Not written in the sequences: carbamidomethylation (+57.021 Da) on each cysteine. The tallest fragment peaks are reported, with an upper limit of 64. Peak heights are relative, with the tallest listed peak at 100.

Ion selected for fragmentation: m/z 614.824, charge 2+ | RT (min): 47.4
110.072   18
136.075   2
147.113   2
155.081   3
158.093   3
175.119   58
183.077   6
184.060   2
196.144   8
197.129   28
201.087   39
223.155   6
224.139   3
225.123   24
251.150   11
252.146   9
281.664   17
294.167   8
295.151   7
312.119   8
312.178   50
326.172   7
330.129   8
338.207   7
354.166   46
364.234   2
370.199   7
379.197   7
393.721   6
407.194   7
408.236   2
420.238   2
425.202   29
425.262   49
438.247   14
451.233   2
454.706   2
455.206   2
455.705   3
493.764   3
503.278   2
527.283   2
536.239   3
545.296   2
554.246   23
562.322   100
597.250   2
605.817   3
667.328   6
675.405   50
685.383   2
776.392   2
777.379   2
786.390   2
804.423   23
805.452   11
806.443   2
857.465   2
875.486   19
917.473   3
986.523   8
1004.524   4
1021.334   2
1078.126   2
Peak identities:
175.119  y1 +R
312.178  y2 +H
425.262  y3 +L
562.322  y4 +H
675.405  y5 +I
338.207  y5^2+
875.486  y7 +AE
438.247  y7^2+
1004.524  y8 +E
225.123  b2 +(pyro)-QL
354.166  b3 +E
425.202  b4 +A
554.246  b5 +E
667.328  b6 +I
917.473  b8 +HL
158.093  y1-NH3
294.167  y2-H2O
295.151  y2-NH3
408.236  y3-NH3
545.296  y4-NH3
393.721  y6-H2O^2+
986.523  y8-H2O
493.764  y8-H2O^2+
407.194  b4-H2O
536.239  b5-H2O
197.129  a2
326.172  a3
605.817  precursor-H2O^2+
183.077  internal-EA-H2O
201.087  internal-EA
223.155  internal-IH-CO
251.150  internal-IH
312.119  internal-EAE-H2O
330.129  internal-EAE
364.234  internal-IHL
451.233  internal-AEIH
110.072  H immonium
Top hit: (pyro)-QLEAEIHLHR (prob. 0.99)
Elemental formula: C54H85N17O16
Calculated monoisotopic mass: 1227.6360 Da
Cleavages seen: 8 of 9

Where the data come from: Sample species: Homo sapiens. Fragmented by HCD.